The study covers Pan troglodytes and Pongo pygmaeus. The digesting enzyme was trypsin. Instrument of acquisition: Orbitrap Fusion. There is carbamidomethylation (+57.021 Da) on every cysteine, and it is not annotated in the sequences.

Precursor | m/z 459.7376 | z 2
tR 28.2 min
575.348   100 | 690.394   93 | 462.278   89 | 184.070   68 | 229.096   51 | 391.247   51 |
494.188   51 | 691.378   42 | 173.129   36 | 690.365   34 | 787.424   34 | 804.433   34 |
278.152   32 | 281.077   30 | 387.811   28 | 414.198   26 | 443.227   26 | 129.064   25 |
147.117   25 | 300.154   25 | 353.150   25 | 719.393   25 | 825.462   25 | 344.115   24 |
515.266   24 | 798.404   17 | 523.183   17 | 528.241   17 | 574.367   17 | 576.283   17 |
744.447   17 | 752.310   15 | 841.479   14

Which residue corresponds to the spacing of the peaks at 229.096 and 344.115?
Peak-to-peak difference 115.019; matches aspartate (D), residue mass 115.027.

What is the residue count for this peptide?
Length: 8 residues.

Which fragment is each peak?
278.15 -> y(2) +MK; 462.28 -> y(4) +AL; 575.35 -> y(5) +I; 690.39 -> y(6) +D; 804.43 -> y(7) +N; 229.10 -> b(2) +NN; 344.12 -> b(3) +D; 528.24 -> b(5) +IA; 300.15 -> internal-DIA; 414.20 -> internal-NDIA

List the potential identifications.
NNDIALMK (prob. 0.99)